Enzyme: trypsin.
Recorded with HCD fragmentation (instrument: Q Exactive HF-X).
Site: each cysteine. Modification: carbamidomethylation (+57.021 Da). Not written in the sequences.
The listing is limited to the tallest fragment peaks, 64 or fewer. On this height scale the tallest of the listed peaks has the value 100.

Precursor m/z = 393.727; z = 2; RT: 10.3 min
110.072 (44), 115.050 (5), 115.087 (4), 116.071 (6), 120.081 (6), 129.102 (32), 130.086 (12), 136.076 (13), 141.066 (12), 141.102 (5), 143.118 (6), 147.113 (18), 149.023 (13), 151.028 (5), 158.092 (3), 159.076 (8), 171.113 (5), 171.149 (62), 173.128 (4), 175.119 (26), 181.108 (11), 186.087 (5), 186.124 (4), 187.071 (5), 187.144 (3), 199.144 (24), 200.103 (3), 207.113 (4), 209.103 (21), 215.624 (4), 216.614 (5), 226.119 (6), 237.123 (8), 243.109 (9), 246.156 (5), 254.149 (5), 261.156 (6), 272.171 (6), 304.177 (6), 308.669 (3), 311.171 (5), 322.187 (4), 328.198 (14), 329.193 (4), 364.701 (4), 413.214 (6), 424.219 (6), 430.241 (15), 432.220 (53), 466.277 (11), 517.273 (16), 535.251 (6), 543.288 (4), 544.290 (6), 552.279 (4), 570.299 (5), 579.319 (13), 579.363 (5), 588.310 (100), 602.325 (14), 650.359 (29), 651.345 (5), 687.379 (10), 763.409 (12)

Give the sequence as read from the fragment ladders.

Neutral mass 785.439 Da (precursor m/z 393.727, 2+).

From a start of water plus a proton (19.018), the y ions read from the C-terminal end:
y1 175.119: +156.101 = R
y2 246.156: +71.037 = A
y4 430.241: +184.085 = a gap, perhaps P + S
y5 517.273: +87.032 = S
y6 588.310: +71.037 = A
y7 687.379: +99.069 = V
Whole peptide (MH+) minus the last y ion: 99.07 = V

From these steps alone: VVAS[184.085 Da]AR.

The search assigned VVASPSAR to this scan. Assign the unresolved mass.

- PS: calculated 184.085, observed 184.085
Peptide mass: 785.440 Da (calculated).

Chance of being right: 0.99
Peaks accounted for: 175.119 = y1; 246.156 = y2; 430.241 = y4; 215.624 = y4^2; 517.273 = y5; 588.310 = y6; 687.379 = y7; 199.144 = b2; 158.092 = y1-NH3; 413.214 = y4-NH3; 207.113 = y4-NH3^2; 570.299 = y6-H2O; 171.149 = a2